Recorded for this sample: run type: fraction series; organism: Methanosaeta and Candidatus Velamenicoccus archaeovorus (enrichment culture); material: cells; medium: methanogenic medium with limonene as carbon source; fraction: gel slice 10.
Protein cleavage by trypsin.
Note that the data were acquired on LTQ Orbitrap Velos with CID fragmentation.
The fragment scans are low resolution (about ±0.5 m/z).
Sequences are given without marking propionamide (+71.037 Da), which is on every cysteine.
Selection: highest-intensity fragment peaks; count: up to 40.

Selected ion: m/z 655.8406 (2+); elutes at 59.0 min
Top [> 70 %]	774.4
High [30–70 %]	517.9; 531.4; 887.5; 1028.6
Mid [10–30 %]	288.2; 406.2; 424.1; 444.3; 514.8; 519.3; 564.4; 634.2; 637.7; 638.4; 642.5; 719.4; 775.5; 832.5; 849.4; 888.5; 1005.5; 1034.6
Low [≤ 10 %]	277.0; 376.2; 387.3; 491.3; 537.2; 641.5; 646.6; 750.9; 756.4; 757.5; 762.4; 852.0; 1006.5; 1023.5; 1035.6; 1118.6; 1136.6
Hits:
  EFFLDQSGVIR	very strong
Modifications: none | Matched intensity: 69% | Precursor neutral mass: 1309.667 Da | Stretches of unproven order: E1-F2, D5-Q6
Peak assignments: 288.2 y2, 387.3 y3, 444.3 y4, 531.4 y5, 774.4 y7, 887.5 y8, 1034.6 y9, 517.9 y9++, 277.0 b2, 424.1 b3, 537.2 b4, 1023.5 b9, 1136.6 b10, 641.5 y6-H2O, 756.4 y7-H2O, 406.2 b3-H2O, 519.3 b4-H2O, 634.2 b5-H2O, 762.4 b6-H2O, 849.4 b7-H2O, 1005.5 b9-H2O, 1118.6 b10-H2O, 775.5 y7 isotope, 888.5 y8 isotope, 1035.6 y9 isotope